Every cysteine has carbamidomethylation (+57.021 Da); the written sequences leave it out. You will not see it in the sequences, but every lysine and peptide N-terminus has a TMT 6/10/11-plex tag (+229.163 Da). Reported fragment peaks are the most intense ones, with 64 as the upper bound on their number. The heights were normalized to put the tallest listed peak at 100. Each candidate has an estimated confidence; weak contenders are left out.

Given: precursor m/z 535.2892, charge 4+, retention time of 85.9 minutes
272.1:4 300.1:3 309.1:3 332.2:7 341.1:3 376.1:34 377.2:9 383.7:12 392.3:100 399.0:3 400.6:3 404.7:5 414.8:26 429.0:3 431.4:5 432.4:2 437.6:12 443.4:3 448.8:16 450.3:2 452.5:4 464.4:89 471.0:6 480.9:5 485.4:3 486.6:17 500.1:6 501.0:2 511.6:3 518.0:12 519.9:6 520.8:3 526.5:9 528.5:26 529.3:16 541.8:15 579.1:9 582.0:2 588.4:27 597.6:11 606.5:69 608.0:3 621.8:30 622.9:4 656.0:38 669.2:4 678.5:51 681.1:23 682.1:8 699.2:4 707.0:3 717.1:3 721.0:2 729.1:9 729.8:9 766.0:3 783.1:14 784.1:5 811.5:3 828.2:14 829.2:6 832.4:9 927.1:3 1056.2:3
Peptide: NSSYFVEWIPNN(-17.03)VK
Assignment confidence: weak
Could also be: NSSYFVEWIPN(-17.03)NVK [very weak]
The doubt is over which residue is modified.
Fragment ions for the leading candidate: {"y1": 376.1, "y1 isotope": 377.2, "y5^2+": 392.3, "y6^2+": 448.8, "b3-H2O": 500.1, "b3": 518.0, "b7^2+": 528.5, "y7^2+": 541.8, "y8^2+": 606.5, "b8^2+": 621.8, "y9^2+": 656.0, "b9^2+": 678.5, "b4": 681.1, "b4 isotope": 682.1, "y10^2+": 729.8, "y5": 783.1, "y5 isotope": 784.1, "b5": 828.2, "b5 isotope": 829.2, "b12^2+": 832.4, "b7": 1056.2}

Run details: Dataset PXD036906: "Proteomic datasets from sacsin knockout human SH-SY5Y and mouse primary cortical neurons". The analysed material came from Mus musculus. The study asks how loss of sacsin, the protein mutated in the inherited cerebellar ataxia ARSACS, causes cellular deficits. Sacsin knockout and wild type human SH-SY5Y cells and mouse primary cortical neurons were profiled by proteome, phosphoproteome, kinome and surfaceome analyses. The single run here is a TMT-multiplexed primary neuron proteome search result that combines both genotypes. The sample was digested using trypsin. Method used for fragmentation: CID. Fragments were measured at unit resolution, so match them within 0.5 m/z.